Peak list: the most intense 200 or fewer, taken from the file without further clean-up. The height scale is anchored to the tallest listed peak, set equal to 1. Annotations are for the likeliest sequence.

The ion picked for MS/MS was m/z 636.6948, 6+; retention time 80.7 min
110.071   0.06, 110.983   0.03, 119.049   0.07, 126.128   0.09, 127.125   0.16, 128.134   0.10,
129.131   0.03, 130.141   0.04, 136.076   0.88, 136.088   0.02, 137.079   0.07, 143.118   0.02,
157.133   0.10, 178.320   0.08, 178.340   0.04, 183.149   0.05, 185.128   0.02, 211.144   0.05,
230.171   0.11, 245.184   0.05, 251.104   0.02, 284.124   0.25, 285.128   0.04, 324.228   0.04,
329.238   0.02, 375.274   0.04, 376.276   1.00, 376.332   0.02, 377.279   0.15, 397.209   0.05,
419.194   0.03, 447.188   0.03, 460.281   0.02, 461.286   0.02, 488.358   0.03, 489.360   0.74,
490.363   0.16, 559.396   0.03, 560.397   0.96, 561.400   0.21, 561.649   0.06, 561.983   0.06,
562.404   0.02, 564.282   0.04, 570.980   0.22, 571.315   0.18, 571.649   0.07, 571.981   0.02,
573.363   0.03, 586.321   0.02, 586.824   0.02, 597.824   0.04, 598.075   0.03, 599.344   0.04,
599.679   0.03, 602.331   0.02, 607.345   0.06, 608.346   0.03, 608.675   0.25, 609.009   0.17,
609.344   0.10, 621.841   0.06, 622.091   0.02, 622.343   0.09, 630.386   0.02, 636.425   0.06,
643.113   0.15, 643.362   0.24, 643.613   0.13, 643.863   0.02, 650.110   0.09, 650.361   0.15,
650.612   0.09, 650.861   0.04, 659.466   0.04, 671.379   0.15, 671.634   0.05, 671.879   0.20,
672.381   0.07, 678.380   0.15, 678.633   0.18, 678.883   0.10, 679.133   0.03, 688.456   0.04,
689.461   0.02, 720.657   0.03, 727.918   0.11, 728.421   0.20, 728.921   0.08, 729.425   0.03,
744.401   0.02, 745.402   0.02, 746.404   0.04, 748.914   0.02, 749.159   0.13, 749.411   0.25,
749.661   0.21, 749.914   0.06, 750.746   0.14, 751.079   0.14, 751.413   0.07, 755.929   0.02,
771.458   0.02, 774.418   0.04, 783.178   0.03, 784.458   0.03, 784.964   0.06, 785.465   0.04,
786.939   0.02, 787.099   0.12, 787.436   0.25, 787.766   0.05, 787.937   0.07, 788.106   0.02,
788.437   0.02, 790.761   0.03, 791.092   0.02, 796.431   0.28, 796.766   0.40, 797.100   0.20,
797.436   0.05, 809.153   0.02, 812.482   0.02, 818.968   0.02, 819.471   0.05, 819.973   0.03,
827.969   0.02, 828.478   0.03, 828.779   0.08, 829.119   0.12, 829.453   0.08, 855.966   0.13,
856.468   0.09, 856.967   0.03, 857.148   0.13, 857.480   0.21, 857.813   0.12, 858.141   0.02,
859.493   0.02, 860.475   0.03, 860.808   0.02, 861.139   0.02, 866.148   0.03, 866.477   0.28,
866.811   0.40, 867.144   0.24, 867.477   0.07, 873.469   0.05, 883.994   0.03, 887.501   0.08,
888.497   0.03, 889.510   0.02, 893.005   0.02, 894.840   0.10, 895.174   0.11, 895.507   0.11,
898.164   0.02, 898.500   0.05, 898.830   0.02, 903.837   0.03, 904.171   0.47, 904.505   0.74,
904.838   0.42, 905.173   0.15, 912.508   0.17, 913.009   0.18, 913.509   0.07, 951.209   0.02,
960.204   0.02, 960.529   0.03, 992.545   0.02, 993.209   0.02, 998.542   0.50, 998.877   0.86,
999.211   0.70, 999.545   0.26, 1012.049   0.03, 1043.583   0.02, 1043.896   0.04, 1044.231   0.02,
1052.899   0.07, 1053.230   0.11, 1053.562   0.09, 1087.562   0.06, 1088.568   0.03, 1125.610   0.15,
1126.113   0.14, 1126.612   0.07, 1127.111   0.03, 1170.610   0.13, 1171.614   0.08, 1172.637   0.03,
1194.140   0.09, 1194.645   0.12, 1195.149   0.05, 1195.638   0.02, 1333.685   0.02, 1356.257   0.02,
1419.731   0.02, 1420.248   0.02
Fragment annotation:
376.276,y1
489.360,y2
245.184,y2++
560.397,y3
659.466,y4
329.238,b1
460.281,b2
573.363,b3
630.386,b4
873.469,b6
1087.562,b8
787.436,b10++
855.966,b11++
570.980,b11+++
912.508,b12++
608.675,b12+++
1125.610,b16++
750.746,b16+++
1194.140,b17++
796.431,b17+++
828.779,b18+++
866.477,b19+++
904.171,b20+++
960.204,b22+++
998.542,b23+++
1052.899,b24+++
157.133,internal AI-CO
183.149,internal LP-CO
185.128,internal AI
211.144,internal LP
284.124,internal PAD
324.228,internal PII
397.209,internal IPAD
447.188,internal PADY
461.286,internal HPII
564.282,internal PTLDH
602.331,internal DEK(tmt)
607.345,internal PIIPAD
110.071,imm(H)
136.076,imm(Y)
230.171,cleaved tag
126.128,reporter ion
127.125,reporter ion
128.134,reporter ion
129.131,reporter ion
130.141,reporter ion
137.079,imm(Y) isotope
285.128,internal PAD isotope
377.279,y1 isotope
490.363,y2 isotope
561.400,y3 isotope
562.404,y3 2nd isotope
571.315,b11+++ isotope
571.649,b11+++ 2nd isotope
571.981,b11+++ 3rd isotope
608.346,internal PIIPAD isotope
609.009,b12+++ isotope
609.344,b12+++ 2nd isotope
751.079,b16+++ isotope
751.413,b16+++ 2nd isotope
787.937,b10++ isotope
788.437,b10++ 2nd isotope
796.766,b17+++ isotope
797.100,b17+++ 2nd isotope
797.436,b17+++ 3rd isotope
829.119,b18+++ isotope
829.453,b18+++ 2nd isotope
856.468,b11++ isotope
856.967,b11++ 2nd isotope
866.811,b19+++ isotope
867.144,b19+++ 2nd isotope
867.477,b19+++ 3rd isotope
904.505,b20+++ isotope
904.838,b20+++ 2nd isotope
905.173,b20+++ 3rd isotope
913.009,b12++ isotope
913.509,b12++ 2nd isotope
998.877,b23+++ isotope
999.211,b23+++ 2nd isotope
999.545,b23+++ 3rd isotope
1053.230,b24+++ isotope
1053.562,b24+++ 2nd isotope
1088.568,b8 isotope
1126.113,b16++ isotope
1126.612,b16++ 2nd isotope
1127.111,b16++ 3rd isotope
1194.645,b17++ isotope
1195.149,b17++ 2nd isotope
Peptide call: (tmt)-VMIGENVDEK(tmt)HLPTLDHPIIPADYVAIK(tmt) (99%)
Modified residues: a TMT 6/10/11-plex tag on the N-terminus, a TMT 6/10/11-plex tag on K10 and a TMT 6/10/11-plex tag on K28; Elemental formula: C166[13C]12H287N38[15N]3O48S; Precursor error: -1.6 ppm; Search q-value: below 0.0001; Taxon: Homo sapiens; Neutral mass: 3814.125 Da

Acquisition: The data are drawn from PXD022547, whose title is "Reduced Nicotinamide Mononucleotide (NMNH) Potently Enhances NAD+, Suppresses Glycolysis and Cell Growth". Organism: Homo sapiens. Sample details: material: cultured cells. Enzyme: trypsin. Acquisition: HCD on Orbitrap Fusion Lumos.